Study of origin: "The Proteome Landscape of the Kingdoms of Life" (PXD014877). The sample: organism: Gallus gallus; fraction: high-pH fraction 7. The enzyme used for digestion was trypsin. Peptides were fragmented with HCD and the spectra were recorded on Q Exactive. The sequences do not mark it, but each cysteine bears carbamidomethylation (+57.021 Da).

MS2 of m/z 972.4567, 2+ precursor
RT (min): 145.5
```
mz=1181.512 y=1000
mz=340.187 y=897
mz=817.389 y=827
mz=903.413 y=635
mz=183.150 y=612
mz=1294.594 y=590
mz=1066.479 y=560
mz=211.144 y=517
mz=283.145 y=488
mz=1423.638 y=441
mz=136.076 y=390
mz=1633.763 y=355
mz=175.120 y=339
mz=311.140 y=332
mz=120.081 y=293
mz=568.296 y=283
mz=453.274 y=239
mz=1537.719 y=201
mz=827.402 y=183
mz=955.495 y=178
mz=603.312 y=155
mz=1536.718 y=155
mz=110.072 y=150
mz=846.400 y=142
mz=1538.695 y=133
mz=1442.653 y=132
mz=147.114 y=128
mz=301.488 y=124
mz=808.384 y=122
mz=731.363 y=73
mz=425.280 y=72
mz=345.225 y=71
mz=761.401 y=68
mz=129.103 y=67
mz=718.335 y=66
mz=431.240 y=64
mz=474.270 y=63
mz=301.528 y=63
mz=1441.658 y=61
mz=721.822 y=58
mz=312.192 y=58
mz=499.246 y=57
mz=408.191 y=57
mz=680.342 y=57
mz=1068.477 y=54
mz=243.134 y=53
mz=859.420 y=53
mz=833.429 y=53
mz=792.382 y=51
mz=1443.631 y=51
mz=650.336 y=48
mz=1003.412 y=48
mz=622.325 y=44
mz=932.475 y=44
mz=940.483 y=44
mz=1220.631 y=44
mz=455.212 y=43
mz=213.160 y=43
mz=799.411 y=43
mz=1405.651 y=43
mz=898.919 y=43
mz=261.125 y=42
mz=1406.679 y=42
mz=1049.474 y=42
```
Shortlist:
* FYPLEIDYGQDEEAVR, probability 0.99
Formula: C88H126N20O30
Theoretical neutral mass: 1942.8949 Da
Precursor mass error: +2.0 ppm
Cleavages seen: 14 of 15
Taxon: Gallus gallus
Precursor neutral mass: 1942.899 Da
Peak identities:
175.12 → y1
345.23 → y3
474.27 → y4
603.31 → y5
718.34 → y6
846.40 → y7
903.41 → y8
1066.48 → y9
1181.51 → y10
1294.59 → y11
1423.64 → y12
1536.72 → y13
1633.76 → y14
817.39 → y14^2+
898.92 → y15^2+
311.14 → b2
408.19 → b3
808.38 → y14-18^2+
283.15 → a2
183.15 → internal PL-28
211.14 → internal PL
243.13 → internal LE
261.13 → internal YP
340.19 → internal PLE
453.27 → internal PLEI
568.30 → internal PLEID
731.36 → internal PLEIDY
120.08 → F immonium
136.08 → Y immonium
1537.72 → y13 iso1